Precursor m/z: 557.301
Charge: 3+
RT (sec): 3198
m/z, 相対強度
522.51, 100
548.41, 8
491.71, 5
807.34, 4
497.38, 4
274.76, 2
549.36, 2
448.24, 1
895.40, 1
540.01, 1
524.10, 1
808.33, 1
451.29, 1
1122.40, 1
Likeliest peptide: (+304.21)-GC(+57.02)VDAWEPK(+304.21)
Confidence: good, 95%
Modified residues: a TMTpro tag on the N-terminus, carbamidomethylation on C2 and a TMTpro tag on K9
Chemical formula: C62[13C]14H118N14[15N]4O21S
Intensity explained: 92%
Bonds covered: 5 of 8
From protein: rRNA methyltransferase 3, mitochondrial (MRM3, Q9HC36)
Measured neutral mass: 1668.881 Da
Residues the ladder does not order: G1-C2, V3-A5
Peak identities: y2++ = 274.76, y1+ = 451.29, b6++ = 497.38, b2+ = 522.51, y2+ = 548.41, y2+ iso1 = 549.36, b5+ = 807.34, b5+ iso1 = 808.33, b7+ = 1122.40

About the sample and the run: Organism(s): Homo sapiens. The sample: material: retina (macular punch inferior to fovea); mixed in multiplex: post-mortem interval 12 h and 18 h, 7 donors; fraction: high pH fraction 23% acetonitrile. Proteins were cut into peptides with trypsin. The peptide ions were fragmented by CID; the mass spectrometer was Orbitrap Eclipse. Fragment tolerance: 0.5 m/z.